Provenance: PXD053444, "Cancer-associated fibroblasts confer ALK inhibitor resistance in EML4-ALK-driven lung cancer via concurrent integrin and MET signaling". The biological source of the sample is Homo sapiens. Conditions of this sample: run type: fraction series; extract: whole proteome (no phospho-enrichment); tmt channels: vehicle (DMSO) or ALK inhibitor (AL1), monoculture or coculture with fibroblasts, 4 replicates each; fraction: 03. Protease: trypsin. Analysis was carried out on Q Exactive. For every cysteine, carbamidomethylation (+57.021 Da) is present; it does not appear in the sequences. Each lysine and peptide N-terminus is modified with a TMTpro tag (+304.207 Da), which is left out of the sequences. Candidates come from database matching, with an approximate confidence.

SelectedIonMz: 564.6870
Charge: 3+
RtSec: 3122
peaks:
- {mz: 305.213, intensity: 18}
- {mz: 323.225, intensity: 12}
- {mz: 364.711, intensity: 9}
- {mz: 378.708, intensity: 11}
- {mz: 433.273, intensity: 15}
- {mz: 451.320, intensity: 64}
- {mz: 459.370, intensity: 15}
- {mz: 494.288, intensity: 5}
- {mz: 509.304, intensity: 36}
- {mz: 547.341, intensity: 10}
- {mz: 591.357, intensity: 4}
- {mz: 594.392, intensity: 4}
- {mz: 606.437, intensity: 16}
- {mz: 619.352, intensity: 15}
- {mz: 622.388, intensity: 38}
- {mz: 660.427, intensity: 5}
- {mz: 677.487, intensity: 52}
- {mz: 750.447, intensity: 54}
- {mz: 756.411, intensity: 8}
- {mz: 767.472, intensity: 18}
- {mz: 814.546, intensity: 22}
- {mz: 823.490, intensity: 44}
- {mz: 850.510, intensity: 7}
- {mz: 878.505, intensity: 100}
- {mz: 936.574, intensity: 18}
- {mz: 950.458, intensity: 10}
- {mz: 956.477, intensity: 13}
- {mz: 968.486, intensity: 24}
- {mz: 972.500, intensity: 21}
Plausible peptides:
1) GFLQQHILK: 99%
Modifications: only the fixed ones
Molecular formula: C67[13C]14H132N16[15N]4O18
Theoretical neutral mass: 1691.0380 Da
Precursor mass error: +0.7 ppm
Matched intensity: 59%
Taxon: Homo sapiens
Precursor neutral mass: 1691.039 Da
Stretches of unproven order: G1-F2
Fragment ions: 451.320: y1 +K | 677.487: y3 +IL | 814.546: y4 +H | 509.304: b2 +GF | 622.388: b3 +L | 750.447: b4 +Q | 878.505: b5 +Q | 594.392: a3 | 850.510: a5 | 305.213: tag ion